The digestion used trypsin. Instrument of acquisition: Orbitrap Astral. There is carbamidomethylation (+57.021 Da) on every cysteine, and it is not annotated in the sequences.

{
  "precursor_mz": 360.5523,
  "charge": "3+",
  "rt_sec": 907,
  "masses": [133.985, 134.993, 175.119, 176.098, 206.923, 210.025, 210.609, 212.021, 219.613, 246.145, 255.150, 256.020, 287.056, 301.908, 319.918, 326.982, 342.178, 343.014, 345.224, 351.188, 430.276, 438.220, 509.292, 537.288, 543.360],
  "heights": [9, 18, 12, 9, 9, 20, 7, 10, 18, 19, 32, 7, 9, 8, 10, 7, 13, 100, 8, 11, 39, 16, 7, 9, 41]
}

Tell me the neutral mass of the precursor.
It is 1078.635 Da, since (m/z − 1.00728) × 3 gives that value.

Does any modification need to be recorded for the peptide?
Negative.

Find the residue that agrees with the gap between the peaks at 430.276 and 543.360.
The residue matching the gap of 113.084 is leucine or isoleucine (L/I), residue mass 113.084.

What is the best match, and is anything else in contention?
RGHSVLAIAR
ID confidence: 99%

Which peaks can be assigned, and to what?
y5 543.360 | y4 430.276 | b4²⁺ 219.613 | b4 438.220 | y1 175.119 | b3 351.188 | b3²⁺ 176.098 | b5 537.288 | b4-H2O²⁺ 210.609 | a5 509.292